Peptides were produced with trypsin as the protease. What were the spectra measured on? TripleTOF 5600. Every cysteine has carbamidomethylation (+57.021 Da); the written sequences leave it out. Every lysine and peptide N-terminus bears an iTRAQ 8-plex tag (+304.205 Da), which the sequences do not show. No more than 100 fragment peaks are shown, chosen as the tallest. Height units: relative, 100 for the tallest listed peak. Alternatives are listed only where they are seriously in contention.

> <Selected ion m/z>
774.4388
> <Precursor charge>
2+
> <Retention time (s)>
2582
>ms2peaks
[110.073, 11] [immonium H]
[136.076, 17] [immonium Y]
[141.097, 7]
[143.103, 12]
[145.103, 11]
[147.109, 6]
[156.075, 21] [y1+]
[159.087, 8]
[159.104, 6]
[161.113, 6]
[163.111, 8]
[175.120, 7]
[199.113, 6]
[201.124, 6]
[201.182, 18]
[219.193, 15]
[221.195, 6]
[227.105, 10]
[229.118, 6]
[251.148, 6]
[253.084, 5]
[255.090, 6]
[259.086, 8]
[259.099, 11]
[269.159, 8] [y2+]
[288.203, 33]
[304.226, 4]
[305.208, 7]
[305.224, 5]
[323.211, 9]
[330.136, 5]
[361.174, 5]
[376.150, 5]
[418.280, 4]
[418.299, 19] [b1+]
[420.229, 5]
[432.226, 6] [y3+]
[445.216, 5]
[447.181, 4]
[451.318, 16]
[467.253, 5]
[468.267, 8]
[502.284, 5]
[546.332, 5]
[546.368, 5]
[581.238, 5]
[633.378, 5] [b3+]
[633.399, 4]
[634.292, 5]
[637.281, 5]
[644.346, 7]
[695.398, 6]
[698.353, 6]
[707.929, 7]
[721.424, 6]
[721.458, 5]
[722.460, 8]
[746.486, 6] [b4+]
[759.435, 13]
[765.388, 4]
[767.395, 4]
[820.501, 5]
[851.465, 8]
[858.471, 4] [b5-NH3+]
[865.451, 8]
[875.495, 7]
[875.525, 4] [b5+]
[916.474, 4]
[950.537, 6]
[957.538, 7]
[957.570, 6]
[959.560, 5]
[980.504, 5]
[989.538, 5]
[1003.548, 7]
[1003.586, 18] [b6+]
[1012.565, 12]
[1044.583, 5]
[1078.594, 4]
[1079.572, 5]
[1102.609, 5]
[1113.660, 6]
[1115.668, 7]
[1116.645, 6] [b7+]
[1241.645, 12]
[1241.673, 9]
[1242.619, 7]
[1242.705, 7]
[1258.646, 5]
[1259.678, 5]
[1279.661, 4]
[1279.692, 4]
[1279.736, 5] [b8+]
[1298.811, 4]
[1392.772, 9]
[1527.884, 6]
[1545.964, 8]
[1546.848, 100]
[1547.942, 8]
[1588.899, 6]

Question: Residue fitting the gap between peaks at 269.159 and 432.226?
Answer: Difference 163.067, in line with tyrosine (Y) (residue mass 163.063).

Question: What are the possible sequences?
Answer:
  IQSLEQIYLH [near certain, 99%]

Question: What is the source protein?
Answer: Small ribosomal subunit protein uS5 (Ahy_A02g005645, A0A445E7V8), residues 59 to 68.

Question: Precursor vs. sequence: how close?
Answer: The calculated m/z comes out at 774.4404, for an error of -2.0 ppm.

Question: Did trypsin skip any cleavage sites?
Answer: Zero missed sites.

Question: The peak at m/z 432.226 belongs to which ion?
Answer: m/z 432.226 is y3+: the last 3 residues (YLH), charge 1+.